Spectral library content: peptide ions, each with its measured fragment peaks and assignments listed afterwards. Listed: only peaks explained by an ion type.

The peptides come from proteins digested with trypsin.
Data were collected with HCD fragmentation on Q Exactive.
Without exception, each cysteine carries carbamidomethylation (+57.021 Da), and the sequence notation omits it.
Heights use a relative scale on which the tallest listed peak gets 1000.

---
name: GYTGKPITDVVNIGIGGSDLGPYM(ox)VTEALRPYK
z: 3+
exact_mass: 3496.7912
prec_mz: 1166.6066
mz: [129.10, 136.07, 186.12, 193.10, 221.09, 228.13, 287.17, 304.13, 322.14, 361.15, 407.23, 427.22, 489.24, 507.25, 516.77, 526.28, 563.32, 676.41, 710.38, 717.39, 738.89, 739.39, 742.38, 747.45, 770.89, 771.40, 827.43, 933.46, 977.54, 985.48, 1032.53, 1076.60, 1131.60, 1245.64, 1246.64, 1358.72, 1415.74, 1419.76, 1476.77, 1483.74, 1496.26, 1496.77, 1528.82, 1540.75, 1969.92]
rel: [1000, 88, 603, 224, 205, 76, 426, 74, 173, 227, 255, 120, 172, 125, 78, 162, 141, 74, 90, 123, 116, 172, 130, 259, 127, 137, 100, 102, 283, 105, 135, 124, 138, 112, 130, 114, 77, 95, 168, 136, 194, 435, 83, 171, 139]
assignment: ["y1-H2O", "imm(Y)", "internal GK", "a2", "b2", "internal NI", "internal TGK", "b3-H2O", "b3", "b4-H2O", "y3", "internal PITD", "b5-H2O", "b5", "b10++", "internal PITDV", "y4", "y5", "y12-CH4SO++", "b7", "y13-CH4SO++", "y13-CH4SO++ iso1", "y12++", "y6", "y13++", "y13++ iso1", "y14++", "b9", "y8", "y18++", "b10", "y9", "b11", "b12", "b12 iso1", "b13", "b14", "y12-CH4SO", "y13-CH4SO", "y12", "y28++", "y28++ iso1", "b15", "y13", "y18"]
Est. probability: 99%

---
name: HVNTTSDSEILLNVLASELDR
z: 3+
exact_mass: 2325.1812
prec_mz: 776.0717
mz: [110.07, 158.09, 175.12, 186.12, 199.07, 199.18, 209.14, 214.12, 217.08, 227.17, 228.13, 237.13, 273.12, 290.14, 327.20, 333.17, 341.22, 351.18, 386.20, 403.23, 412.68, 421.68, 452.22, 477.20, 486.21, 532.27, 535.26, 542.75, 553.27, 599.29, 619.30, 640.30, 655.83, 690.34, 755.33, 762.39, 785.42, 803.42, 824.35, 842.36, 902.49, 943.41, 953.39, 971.40, 999.51, 1016.53, 1056.49, 1066.48, 1067.46, 1084.49, 1112.59, 1129.62, 1197.57, 1225.68, 1242.71, 1310.66, 1424.69]
rel: [83, 35, 441, 84, 81, 88, 105, 64, 70, 106, 140, 129, 34, 92, 72, 30, 117, 36, 36, 126, 51, 48, 34, 204, 124, 123, 42, 263, 69, 187, 449, 36, 50, 698, 183, 121, 38, 969, 98, 85, 248, 42, 151, 1000, 88, 601, 47, 66, 34, 767, 76, 258, 332, 27, 102, 50, 36]
assignment: ["imm(H)", "y1-NH3", "y1", "internal VN-CO", "internal SE-H2O", "internal IL-CO", "a2", "internal VN", "internal SE", "internal IL", "internal LN", "b2", "y2-NH3", "y2", "internal LNV", "b3-H2O", "internal LLN", "b3", "y3-NH3", "y3", "b8-H2O++", "b8++", "b4", "b9-H2O++", "b9++", "y4", "b5-H2O", "b10++", "b5", "b11++", "y5", "b6", "b12++", "y6", "b7", "b14++", "y7-H2O", "y7", "b8-H2O", "b8", "y8", "a9", "b9-H2O", "b9", "y9-NH3", "y9", "a10", "b10-H2O", "b10-NH3", "b10", "y10-NH3", "y10", "b11", "y11-NH3", "y11", "b12", "b13"]
Est. probability: 99%

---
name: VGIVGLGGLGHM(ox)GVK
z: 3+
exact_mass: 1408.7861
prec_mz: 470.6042
mz: [110.07, 129.10, 130.09, 147.11, 157.10, 228.13, 270.18, 303.20, 327.20, 386.24, 404.23, 407.72, 436.23, 450.24, 489.28, 492.77, 521.28, 570.81, 580.32, 587.30, 644.32, 750.42, 757.40, 807.44, 814.42, 871.45, 977.55, 1041.55]
rel: [272, 585, 266, 402, 616, 332, 913, 161, 290, 166, 236, 151, 579, 258, 216, 187, 401, 228, 522, 181, 688, 235, 179, 978, 239, 1000, 311, 308]
assignment: ["imm(H)", "a2", "y1-NH3", "y1", "b2", "internal GLG", "b3", "y3", "internal GIVG", "y4-CH4SO", "y9-CH4SO++", "y8++", "y9++", "y4", "y11-CH4SO++", "y10++", "y11++", "y12++", "y6-CH4SO", "y5", "y6", "y8-CH4SO", "y7", "y9-CH4SO", "y8", "y9", "y11-CH4SO", "y11"]
Est. probability: 99%

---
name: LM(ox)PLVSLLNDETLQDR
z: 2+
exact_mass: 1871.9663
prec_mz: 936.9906
mz: [175.12, 197.13, 261.13, 310.21, 341.22, 397.24, 418.20, 471.26, 506.33, 632.33, 761.38, 876.41, 990.44, 1103.53, 1216.60, 1303.65, 1402.71, 1612.85]
rel: [430, 141, 577, 472, 441, 164, 160, 257, 129, 195, 433, 243, 559, 632, 272, 1000, 554, 573]
assignment: ["y1", "b2-CH4SO", "b2", "internal PLV", "internal LLN", "internal PLVS", "y3", "b4", "b5-CH4SO", "y5", "y6", "y7", "y8", "y9", "y10", "y11", "y12", "y14"]
Est. probability: 99%